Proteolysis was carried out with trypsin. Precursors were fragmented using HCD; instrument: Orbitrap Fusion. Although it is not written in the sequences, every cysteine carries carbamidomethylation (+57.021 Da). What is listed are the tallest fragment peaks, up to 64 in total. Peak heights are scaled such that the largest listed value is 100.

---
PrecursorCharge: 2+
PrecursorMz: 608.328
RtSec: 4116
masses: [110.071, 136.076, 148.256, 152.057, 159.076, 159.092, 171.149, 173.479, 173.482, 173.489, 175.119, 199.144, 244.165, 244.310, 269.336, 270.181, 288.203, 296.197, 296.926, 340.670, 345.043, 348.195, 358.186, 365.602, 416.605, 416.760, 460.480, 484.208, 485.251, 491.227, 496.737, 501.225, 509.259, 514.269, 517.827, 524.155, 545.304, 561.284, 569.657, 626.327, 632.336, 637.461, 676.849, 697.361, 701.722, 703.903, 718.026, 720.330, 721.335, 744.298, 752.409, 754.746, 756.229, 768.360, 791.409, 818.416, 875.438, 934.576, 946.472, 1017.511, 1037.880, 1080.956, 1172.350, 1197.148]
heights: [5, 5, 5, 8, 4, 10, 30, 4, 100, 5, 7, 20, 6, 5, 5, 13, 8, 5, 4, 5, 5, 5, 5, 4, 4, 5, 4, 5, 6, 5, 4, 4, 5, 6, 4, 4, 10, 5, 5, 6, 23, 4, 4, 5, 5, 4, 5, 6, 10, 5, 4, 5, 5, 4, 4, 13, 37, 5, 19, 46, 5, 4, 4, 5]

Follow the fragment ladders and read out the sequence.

Since the precursor at m/z 608.328 has charge 2+, its neutral mass is 1214.641 Da.

With water plus a proton (19.018) as the starting point, the y ladder from the C-terminus reads:
y1 175.119: +156.101 = R
y2 288.203: +113.084 = L/I
y ion 545.304: +257.101 = a gap that fits A + W, or C(+57.02) + P, or E + Q (order open)
y ion 632.336: +87.032 = S
y ion 818.416: +186.080 = W
y ion 875.438: +57.022 = G
y ion 946.472: +71.034 = A
y ion 1017.511: +71.039 = A
From the last y ion up to MH+: 198.14 = tentatively V + V

b ladder as read from the N-terminus, with a proton (1.007) as the base:
b2 199.144: +198.137 = tentatively V + V
b3 270.181: +71.037 = A

The steps fix [198.137]AAGWS[257.101]LR, where a mass stands for residues that they leave open. Leu and Ile weigh the same, so both are written L.

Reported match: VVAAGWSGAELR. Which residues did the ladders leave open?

198.137 Da is VV, whose residues add up to 198.137.
257.101 Da is GAE, whose residues add up to 257.101.
Peptide mass: 1214.641 Da (calculated).

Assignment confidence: 99%
Annotation:
* 1017.511 = y10
* 875.438 = y8
* 171.149 = a2
* 632.336 = y6
* 199.144 = b2
* 946.472 = y9
* 818.416 = y7
* 270.181 = b3
* 159.092 = imm(W)
* 545.304 = y5
* 288.203 = y2
* 175.119 = y1
* 509.259 = y10^2